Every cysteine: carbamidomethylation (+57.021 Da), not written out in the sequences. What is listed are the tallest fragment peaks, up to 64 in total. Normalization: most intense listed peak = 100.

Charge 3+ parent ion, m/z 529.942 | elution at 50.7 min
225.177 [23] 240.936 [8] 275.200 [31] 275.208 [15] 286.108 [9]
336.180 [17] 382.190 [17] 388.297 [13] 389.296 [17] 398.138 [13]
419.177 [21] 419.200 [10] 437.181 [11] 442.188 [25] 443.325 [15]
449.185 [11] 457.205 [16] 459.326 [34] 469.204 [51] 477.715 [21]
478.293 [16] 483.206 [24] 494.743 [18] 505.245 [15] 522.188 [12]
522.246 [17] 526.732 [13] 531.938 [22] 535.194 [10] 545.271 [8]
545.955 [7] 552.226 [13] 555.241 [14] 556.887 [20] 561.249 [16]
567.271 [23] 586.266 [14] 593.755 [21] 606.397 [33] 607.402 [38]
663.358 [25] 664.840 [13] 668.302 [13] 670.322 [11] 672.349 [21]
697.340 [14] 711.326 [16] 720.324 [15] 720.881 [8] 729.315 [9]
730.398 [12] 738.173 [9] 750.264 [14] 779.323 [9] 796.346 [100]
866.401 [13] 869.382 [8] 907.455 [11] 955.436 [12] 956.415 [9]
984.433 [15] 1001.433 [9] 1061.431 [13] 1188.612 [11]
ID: MLHNANDWFAIKK
Confidence: 99%
Mods: none
Chemical formula: C73H110N20O18S
Theoretical neutral mass: 1586.8028 Da
Matched intensity: 28%
Bonds covered: 8 of 12
Neutral mass: 1586.804 Da
Stretches of unproven order: M1-L2, N4-A5, N6-D7
Identified fragments:
225.177 [23](n/a) 240.936 [8](n/a) 275.200 [31](n/a) 275.208 [15](y2+) 286.108 [9](n/a)
336.180 [17](n/a) 382.190 [17](b3+) 388.297 [13](y3+) 389.296 [17](n/a) 398.138 [13](n/a)
419.177 [21](n/a) 419.200 [10](n/a) 437.181 [11](n/a) 442.188 [25](n/a) 443.325 [15](n/a)
449.185 [11](int(DWF)) 457.205 [16](n/a) 459.326 [34](y4+) 469.204 [51](n/a) 477.715 [21](n/a)
478.293 [16](n/a) 483.206 [24](b8-NH3++) 494.743 [18](n/a) 505.245 [15](n/a) 522.188 [12](n/a)
522.246 [17](n/a) 526.732 [13](n/a) 531.938 [22](n/a) 535.194 [10](n/a) 545.271 [8](n/a)
545.955 [7](n/a) 552.226 [13](n/a) 555.241 [14](n/a) 556.887 [20](n/a) 561.249 [16](n/a)
567.271 [23](b5+) 586.266 [14](n/a) 593.755 [21](n/a) 606.397 [33](y5+) 607.402 [38](n/a)
663.358 [25](n/a) 664.840 [13](n/a) 668.302 [13](n/a) 670.322 [11](n/a) 672.349 [21](y11++)
697.340 [14](n/a) 711.326 [16](n/a) 720.324 [15](n/a) 720.881 [8](n/a) 729.315 [9](n/a)
730.398 [12](n/a) 738.173 [9](n/a) 750.264 [14](n/a) 779.323 [9](b7-NH3+) 796.346 [100](b7+)
866.401 [13](n/a) 869.382 [8](n/a) 907.455 [11](n/a) 955.436 [12](n/a) 956.415 [9](n/a)
984.433 [15](n/a) 1001.433 [9](n/a) 1061.431 [13](n/a) 1188.612 [11](y10-H2O+)

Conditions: Taxonomy: Flavobacterium johnsoniae. Recorded for this sample: medium: CYE medium. The enzyme used for digestion was trypsin. The mass spectrometer was timsTOF Pro.